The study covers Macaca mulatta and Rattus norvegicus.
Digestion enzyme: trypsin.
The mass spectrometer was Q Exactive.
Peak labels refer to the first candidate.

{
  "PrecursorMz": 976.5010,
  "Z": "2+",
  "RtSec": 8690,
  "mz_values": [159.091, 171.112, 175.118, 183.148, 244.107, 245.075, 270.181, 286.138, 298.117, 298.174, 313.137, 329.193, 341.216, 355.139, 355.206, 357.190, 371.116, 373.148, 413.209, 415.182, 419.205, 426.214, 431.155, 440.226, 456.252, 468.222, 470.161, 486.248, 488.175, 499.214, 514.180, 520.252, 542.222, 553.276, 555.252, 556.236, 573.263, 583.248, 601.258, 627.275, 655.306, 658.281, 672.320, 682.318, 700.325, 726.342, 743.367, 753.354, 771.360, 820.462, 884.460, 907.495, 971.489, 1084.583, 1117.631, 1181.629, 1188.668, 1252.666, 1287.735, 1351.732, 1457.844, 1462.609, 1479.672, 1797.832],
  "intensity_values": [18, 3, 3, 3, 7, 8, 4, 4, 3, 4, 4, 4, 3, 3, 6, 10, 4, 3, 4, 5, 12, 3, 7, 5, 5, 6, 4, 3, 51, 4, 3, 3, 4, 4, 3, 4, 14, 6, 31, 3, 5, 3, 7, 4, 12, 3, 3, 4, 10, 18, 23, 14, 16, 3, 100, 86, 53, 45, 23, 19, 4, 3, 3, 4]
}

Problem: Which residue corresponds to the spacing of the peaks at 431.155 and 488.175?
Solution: Gap: 57.020 | Match: glycine (G) | Residue mass: 57.021

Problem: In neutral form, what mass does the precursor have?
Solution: (m/z − 1.00728) × 2 = 1950.987 Da.

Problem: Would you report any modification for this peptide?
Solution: Yes, modified as follows: oxidation on M17.

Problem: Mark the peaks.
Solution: 1117.63 = y11-CH4SO+ | 1181.63 = y11+ | 1188.67 = y12-CH4SO+ | 488.18 = b4+ | 1252.67 = y12+ | 601.26 = b5+ | 1287.74 = y13-CH4SO+ | 884.46 = y8+ | 1351.73 = y13+ | 820.46 = y8-CH4SO+ | 159.09 = imm. W | 971.49 = y9+ | 573.26 = a5+ | 907.50 = y9-CH4SO+ | 419.21 = y3+ | 700.33 = b6+ | 357.19 = int. WGL | 771.36 = b7+ | 245.08 = b2+ | 244.11 = int. WG | 431.16 = b3+ | 355.21 = y3-CH4SO+ | 583.25 = b5-H2O+ | 456.25 = y4-CH4SO+ | 470.16 = b4-H2O+ | 270.18 = int. GLV | 298.17 = int. PIS | 682.32 = b6-H2O+ | 1457.84 = y15-CH4SO+ | 753.35 = b7-H2O+ | 341.22 = int. GLVA | 171.11 = int. GL | 743.37 = a7+ | 355.14 = int. EWG-H2O | 175.12 = y1+ | 520.25 = y4+ | 373.15 = int. EWG | 486.25 = y9++ | 1084.58 = y10+

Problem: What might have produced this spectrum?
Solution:
* DEWGLVAPISPGPLTPM(ox)R 0.99

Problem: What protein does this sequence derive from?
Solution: Microtubule-associated protein (MAP2, F6Y384, Macaca mulatta), residues 276 to 293; the same sequence is also encoded elsewhere (other genes: 1).

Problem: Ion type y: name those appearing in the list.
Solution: y1, y3, y4, y8, y9, y10, y11, y12 and y13.

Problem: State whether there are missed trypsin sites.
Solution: None were missed.